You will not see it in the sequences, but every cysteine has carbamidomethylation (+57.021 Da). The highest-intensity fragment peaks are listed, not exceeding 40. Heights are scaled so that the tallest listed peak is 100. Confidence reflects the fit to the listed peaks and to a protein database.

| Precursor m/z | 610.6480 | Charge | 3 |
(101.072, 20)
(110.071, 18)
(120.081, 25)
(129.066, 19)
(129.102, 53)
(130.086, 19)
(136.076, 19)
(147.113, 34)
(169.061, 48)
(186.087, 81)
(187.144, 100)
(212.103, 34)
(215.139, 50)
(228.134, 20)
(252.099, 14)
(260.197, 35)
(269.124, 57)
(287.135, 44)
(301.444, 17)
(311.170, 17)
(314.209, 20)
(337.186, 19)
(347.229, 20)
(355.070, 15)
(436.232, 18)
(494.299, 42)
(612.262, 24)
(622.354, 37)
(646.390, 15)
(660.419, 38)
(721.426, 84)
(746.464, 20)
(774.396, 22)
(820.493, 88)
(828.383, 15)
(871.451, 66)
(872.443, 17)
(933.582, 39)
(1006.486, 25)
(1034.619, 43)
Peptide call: MKGEVDVSLPNVEGDLK
Probability correct: 0.90
PTMs: none
Molecular formula: C78H132N20O28S
Theoretical neutral mass: 1828.9241 Da
Error: -1.0 ppm
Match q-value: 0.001
Assigned peaks:
y1-H2O	129.102
y1-NH3	130.086
y1	147.113
y2	260.197
y8 2+	436.232
y7	774.396
y8	871.451

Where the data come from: Organism of origin: Sus scrofa domesticus. The proteins underwent trypsin digestion. Spectra from Q Exactive HF, fragmentation method HCD.